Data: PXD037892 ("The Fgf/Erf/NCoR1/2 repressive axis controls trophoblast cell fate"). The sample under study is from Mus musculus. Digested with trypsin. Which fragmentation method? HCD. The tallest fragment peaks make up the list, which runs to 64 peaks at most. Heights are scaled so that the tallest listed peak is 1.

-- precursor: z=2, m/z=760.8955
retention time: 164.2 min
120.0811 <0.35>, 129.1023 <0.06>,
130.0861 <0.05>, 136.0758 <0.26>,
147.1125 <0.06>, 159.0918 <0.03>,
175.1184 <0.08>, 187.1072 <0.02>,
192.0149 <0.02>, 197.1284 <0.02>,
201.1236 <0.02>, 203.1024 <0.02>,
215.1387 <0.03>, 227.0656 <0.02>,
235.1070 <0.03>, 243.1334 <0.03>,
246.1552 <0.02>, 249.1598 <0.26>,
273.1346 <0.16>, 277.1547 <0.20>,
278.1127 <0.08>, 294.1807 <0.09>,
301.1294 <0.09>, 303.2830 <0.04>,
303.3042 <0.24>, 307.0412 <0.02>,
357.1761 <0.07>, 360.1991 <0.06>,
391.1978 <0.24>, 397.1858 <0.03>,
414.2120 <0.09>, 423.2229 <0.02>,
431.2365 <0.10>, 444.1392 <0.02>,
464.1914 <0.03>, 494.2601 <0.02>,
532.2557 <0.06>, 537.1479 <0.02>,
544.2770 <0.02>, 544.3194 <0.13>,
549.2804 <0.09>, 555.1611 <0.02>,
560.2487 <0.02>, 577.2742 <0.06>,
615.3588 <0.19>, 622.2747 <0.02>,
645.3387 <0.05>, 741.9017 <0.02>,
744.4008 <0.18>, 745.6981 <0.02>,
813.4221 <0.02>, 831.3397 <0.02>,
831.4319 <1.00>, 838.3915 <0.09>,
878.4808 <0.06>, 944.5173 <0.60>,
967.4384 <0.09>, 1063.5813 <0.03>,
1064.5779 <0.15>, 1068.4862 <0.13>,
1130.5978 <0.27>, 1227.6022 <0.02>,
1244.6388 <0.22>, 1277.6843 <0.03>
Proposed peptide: LYNWLSEALANAR, 0.99
Chemical formula: C69H105N19O20
Calculated monoisotopic mass: 1519.7783 Da
Share of listed intensity explained: 68%
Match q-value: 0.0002
Organism: Mus musculus
Observed mass: 1519.776 Da
Residues the ladder does not order: L1-Y2
Fragment assignments:
120.0811 <0.35> [?], 129.1023 <0.06> [?],
130.0861 <0.05> [?], 136.0758 <0.26> [imm(Y)],
147.1125 <0.06> [?], 159.0918 <0.03> [imm(W)],
175.1184 <0.08> [y1], 187.1072 <0.02> [?],
192.0149 <0.02> [?], 197.1284 <0.02> [?],
201.1236 <0.02> [LS internal], 203.1024 <0.02> [?],
215.1387 <0.03> [?], 227.0656 <0.02> [?],
235.1070 <0.03> [?], 243.1334 <0.03> [?],
246.1552 <0.02> [y2], 249.1598 <0.26> [a2],
273.1346 <0.16> [NW-CO internal], 277.1547 <0.20> [b2],
278.1127 <0.08> [YN internal], 294.1807 <0.09> [?],
301.1294 <0.09> [NW internal], 303.2830 <0.04> [?],
303.3042 <0.24> [?], 307.0412 <0.02> [?],
357.1761 <0.07> [?], 360.1991 <0.06> [y3],
391.1978 <0.24> [b3], 397.1858 <0.03> [?],
414.2120 <0.09> [y4-NH3], 423.2229 <0.02> [?],
431.2365 <0.10> [y4], 444.1392 <0.02> [?],
464.1914 <0.03> [YNW internal], 494.2601 <0.02> [?],
532.2557 <0.06> [?], 537.1479 <0.02> [?],
544.2770 <0.02> [?], 544.3194 <0.13> [y5],
549.2804 <0.09> [a4], 555.1611 <0.02> [?],
560.2487 <0.02> [b4-NH3], 577.2742 <0.06> [b4],
615.3588 <0.19> [y6], 622.2747 <0.02> [?],
645.3387 <0.05> [?], 741.9017 <0.02> [?],
744.4008 <0.18> [y7], 745.6981 <0.02> [?],
813.4221 <0.02> [y8-H2O], 831.3397 <0.02> [?],
831.4319 <1.00> [y8], 838.3915 <0.09> [?],
878.4808 <0.06> [?], 944.5173 <0.60> [y9],
967.4384 <0.09> [?], 1063.5813 <0.03> [?],
1064.5779 <0.15> [?], 1068.4862 <0.13> [?],
1130.5978 <0.27> [y10], 1227.6022 <0.02> [y11-NH3],
1244.6388 <0.22> [y11], 1277.6843 <0.03> [?]